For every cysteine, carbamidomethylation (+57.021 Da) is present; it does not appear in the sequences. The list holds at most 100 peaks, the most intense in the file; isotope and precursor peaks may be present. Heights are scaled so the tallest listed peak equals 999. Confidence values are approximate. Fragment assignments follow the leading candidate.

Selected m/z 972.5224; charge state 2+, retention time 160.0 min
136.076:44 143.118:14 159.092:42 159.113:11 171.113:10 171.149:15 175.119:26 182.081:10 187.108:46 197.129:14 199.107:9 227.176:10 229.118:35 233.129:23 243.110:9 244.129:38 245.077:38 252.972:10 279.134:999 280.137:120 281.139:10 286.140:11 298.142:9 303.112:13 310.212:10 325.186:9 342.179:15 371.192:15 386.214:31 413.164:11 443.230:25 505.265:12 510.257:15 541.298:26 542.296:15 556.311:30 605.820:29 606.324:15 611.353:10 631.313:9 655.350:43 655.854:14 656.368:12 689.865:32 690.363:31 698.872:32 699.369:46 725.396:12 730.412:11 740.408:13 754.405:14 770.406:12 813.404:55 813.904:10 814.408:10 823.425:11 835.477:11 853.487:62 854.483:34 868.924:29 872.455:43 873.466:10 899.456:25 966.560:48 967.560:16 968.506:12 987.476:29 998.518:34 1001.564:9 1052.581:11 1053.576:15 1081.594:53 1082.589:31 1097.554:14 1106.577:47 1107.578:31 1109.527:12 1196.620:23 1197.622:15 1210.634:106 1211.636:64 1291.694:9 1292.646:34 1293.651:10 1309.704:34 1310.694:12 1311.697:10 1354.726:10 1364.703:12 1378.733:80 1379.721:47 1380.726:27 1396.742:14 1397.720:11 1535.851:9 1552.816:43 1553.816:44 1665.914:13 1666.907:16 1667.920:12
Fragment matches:
| m/z | ion |
|---|---|
| 182.081 | y1 |
| 279.134 | y2 |
| 1291.694 | y12 |
| 556.311 | b5 |
| 754.405 | b7 |
| 853.487 | b8 |
| 966.560 | b9 |
| 1081.594 | b10 |
| 1210.634 | b11 |
| 1309.704 | b12 |
| 1396.742 | b13 |
| 1552.816 | b15 |
| 1665.914 | b16 |
| 835.477 | b8-H2O |
| 1378.733 | b13-H2O |
| 143.118 | int. GI-CO |
| 159.113 | int. VS-CO |
| 171.113 | int. GI |
| 187.108 | int. VS |
| 199.107 | int. PT |
| 229.118 | int. LD |
| 244.129 | int. SVG |
| 245.077 | int. DE |
| 342.179 | int. PFP |
| 443.230 | int. PTPF |
| 542.296 | int. PFPTV |
| 136.076 | Imm-Y |
| 280.137 | y2 isotope |
| 281.139 | y2 2nd isotope |
| 854.483 | b8 isotope |
| 967.560 | b9 isotope |
| 1082.589 | b10 isotope |
| 1211.636 | b11 isotope |
| 1553.816 | b15 isotope |
| 1666.907 | b16 isotope |
| 1667.920 | b16 2nd isotope |
Putative peptide: IPTPFPTVLDEVSVGIPY - secure, 98%
Modifications: none | Chemical formula: C93H142N18O27 | Calculated monoisotopic mass: 1943.0292 Da | Precursor error: +0.5 ppm | Explained intensity: 63% | Bond coverage: 12 of 17 | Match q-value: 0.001 | Species: Nematostella vectensis | Peptide ends: one end was not made by the enzyme | Stretches of unproven order: I1-F5, V14-G15

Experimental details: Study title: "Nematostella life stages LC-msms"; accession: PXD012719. The sample material stems from Nematostella vectensis. Digestion was done with trypsin. Instrument: Q Exactive; fragmentation: HCD.